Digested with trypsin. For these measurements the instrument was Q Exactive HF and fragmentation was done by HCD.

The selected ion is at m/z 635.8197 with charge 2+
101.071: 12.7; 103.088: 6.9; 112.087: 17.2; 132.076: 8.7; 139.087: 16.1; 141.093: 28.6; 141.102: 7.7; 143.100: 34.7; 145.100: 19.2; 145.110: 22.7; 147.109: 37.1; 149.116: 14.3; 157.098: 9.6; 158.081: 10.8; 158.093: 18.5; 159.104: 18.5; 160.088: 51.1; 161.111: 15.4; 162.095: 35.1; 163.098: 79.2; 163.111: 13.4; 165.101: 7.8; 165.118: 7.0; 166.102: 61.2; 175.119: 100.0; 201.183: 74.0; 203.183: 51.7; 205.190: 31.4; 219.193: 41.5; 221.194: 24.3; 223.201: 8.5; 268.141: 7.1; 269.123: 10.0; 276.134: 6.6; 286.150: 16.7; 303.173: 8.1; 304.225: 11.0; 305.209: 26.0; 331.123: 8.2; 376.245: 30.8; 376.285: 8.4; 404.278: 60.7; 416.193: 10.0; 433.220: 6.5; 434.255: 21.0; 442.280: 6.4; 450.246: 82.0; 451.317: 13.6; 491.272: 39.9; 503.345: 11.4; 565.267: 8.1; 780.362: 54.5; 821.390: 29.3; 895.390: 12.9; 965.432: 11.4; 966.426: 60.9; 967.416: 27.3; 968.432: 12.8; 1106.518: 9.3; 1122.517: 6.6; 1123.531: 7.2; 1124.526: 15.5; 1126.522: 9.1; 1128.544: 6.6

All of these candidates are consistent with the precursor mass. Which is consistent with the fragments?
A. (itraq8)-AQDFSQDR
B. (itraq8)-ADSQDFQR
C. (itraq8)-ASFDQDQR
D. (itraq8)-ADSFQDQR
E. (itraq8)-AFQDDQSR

Which one? B, (itraq8)-ADSQDFQR.

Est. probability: 99%
Labelled peaks:
y1	175.119
y3	450.246
y6	780.362
b2	491.272
b1	376.245
b5	821.390
intact tag	305.209
y1-NH3	158.093
imm R-NH3	112.087
y2-NH3	286.150
y7	895.390
imm Q	101.071
internal DSQ	331.123
y4	565.267
y2	303.173
y3-NH3	433.220